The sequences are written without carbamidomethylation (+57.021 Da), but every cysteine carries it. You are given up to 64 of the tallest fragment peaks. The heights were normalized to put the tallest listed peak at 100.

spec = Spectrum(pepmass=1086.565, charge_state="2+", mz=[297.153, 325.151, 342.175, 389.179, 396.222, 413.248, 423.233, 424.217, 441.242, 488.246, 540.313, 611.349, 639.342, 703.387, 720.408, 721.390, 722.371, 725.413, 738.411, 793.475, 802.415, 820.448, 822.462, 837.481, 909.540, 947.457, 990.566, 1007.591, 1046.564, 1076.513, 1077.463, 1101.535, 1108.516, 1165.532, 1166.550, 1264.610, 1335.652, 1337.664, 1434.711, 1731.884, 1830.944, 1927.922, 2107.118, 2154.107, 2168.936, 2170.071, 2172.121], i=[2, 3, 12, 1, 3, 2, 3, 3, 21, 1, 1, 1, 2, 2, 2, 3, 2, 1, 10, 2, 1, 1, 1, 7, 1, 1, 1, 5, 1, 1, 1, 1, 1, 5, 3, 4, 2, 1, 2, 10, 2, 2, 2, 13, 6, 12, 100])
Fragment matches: 722.371 y(6), 1108.516 y(10), 1165.532 y(11) +G, 1264.610 y(12) +V, 1335.652 y(13) +A, 1434.711 y(14) +V, 1731.884 y(17) +PTV, 1830.944 y(18) +V, 342.175 b(3) +QNV, 441.242 b(4) +V, 639.342 b(6) +PT, 738.411 b(7) +V, 837.481 b(8) +V, 1007.591 b(10) +AV, 1101.535 y(11)-CH4SO, 325.151 b(3)-NH3, 423.233 b(4)-H2O, 424.217 b(4)-NH3, 720.408 b(7)-H2O, 721.390 b(7)-NH3, 820.448 b(8)-NH3, 990.566 b(10)-NH3, 413.248 a(4), 611.349 a(6), 2172.121 precursor
Peptide matches:
1. QNVVPTVVAVGGDVDM[Oxidation]DVLTK [high]
Modifications: oxidation on M16
Elemental formula: C93H158N24O33S
Explained intensity: 76%
Bond coverage: 9 of 20
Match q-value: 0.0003
Protein match: Collagen alpha-2(VI) chain (Col6a2, Q02788)
Organism: Mus musculus

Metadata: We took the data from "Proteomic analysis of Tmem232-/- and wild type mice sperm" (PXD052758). Taxon: Mus musculus. The sample: material: sperm from caudal epididymis; time: 8 weeks old; multiplexed genotypes: Tmem232 knockout and wild type. Enzymatic digestion was performed using trypsin. The data come from timsTOF Pro. Where isotope peaks gave a fragment's charge, it was converted to its singly charged m/z.